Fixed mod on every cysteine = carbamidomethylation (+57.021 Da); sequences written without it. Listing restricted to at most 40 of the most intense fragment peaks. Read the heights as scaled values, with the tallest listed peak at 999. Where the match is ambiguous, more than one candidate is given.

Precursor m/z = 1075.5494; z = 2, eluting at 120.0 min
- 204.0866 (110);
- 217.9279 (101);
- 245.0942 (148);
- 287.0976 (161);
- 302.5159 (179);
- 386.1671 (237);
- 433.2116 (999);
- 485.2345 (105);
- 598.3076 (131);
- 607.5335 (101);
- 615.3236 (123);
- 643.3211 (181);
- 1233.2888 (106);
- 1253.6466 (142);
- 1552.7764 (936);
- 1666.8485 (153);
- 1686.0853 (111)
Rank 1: NGDVVIPSDYFQIVGGSNLR
How sure: probable, 90%
Elemental formula: C95H148N26O31; Theoretical neutral mass: 2149.0804 Da; Bond coverage: 5 of 19; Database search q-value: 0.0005; Source protein: Netrin receptor DCC (DCC, P43146)
Peak annotations: {"b3": 287.0976, "b4": 386.1671, "b5": 485.2345, "b6": 598.3076, "y11": 1253.6466, "y14": 1552.7764}

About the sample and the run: Sample from Homo sapiens. The sample: method: label-free LC-MS/MS, Q Exactive HF-X. Proteolysis: trypsin. MS2 fragmentation method: HCD.